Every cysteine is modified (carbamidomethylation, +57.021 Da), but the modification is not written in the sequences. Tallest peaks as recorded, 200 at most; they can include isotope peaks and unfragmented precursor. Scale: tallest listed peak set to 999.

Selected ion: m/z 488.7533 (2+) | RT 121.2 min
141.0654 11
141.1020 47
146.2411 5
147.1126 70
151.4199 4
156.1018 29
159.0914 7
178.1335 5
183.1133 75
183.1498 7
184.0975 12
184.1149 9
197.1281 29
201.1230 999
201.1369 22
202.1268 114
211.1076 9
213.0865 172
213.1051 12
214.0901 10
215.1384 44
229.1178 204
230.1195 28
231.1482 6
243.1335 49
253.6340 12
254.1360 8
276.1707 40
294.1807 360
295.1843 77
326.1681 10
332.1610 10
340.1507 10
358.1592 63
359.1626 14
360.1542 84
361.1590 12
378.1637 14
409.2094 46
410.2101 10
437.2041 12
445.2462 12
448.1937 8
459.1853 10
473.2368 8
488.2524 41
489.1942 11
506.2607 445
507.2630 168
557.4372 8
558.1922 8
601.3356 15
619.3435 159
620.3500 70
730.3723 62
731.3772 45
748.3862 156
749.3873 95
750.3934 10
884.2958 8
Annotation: 147.1126: y1; 294.1807: y2; 409.2094: y3; 506.2607: y4; 253.6340: y4^2; 619.3435: y5; 748.3862: y6; 229.1178: b2; 358.1592: b3; 276.1707: y2-H2O; 488.2524: y4-H2O; 601.3356: y5-H2O; 730.3723: y6-H2O; 211.1076: b2-H2O; 340.1507: b3-H2O; 201.1230: a2; 213.0865: int. PD; 215.1384: int. LE-CO; 243.1335: int. LE; 326.1681: int. LPD; 360.1542: int. PDF; 473.2368: int. LPDF; 202.1268: a2 isotope; 214.0901: int. PD isotope; 230.1195: b2 isotope; 254.1360: y4^2 isotope; 295.1843: y2 isotope; 359.1626: b3 isotope; 361.1590: int. PDF isotope; 410.2101: y3 isotope; 507.2630: y4 isotope; 620.3500: y5 isotope; 731.3772: y6-H2O isotope; 749.3873: y6 isotope; 750.3934: y6 2nd isotope
Potential peptides: {"DLELPDFK": 0.99}
Modified residues: none; Chemical formula: C45H69N9O15; Monoisotopic mass: 975.4913 Da; Mass error: +0.8 ppm; Explained intensity: 91%; From protein: histidine kinase (B9G79_04175, A0A1Z3N5S2); Observed mass: 975.492 Da; Stretches of unproven order: D1-L2

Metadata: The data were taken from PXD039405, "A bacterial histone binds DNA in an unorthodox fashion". Enzyme: trypsin. Fragmentation used: HCD.